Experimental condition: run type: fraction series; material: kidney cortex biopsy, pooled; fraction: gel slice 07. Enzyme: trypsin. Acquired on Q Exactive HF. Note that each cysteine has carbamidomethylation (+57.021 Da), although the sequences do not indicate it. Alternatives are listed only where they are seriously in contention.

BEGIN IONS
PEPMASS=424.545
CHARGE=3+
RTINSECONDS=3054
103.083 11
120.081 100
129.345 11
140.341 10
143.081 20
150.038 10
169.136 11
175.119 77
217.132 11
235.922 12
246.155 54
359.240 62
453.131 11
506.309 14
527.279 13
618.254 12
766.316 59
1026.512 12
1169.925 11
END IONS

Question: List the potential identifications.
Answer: SMRFEDFLAR
Confidence: confident, 99%

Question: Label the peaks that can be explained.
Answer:
imm F	120.08
y1+	175.12
y2+	246.16
y3+	359.24
y4+	506.31
y8++	527.28
b6+	766.32

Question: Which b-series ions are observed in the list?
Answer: b6.

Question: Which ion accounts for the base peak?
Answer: It is imm F at m/z 120.081: the immonium ion of phenylalanine.

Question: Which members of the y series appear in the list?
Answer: y1, y2, y3, y4 and y8.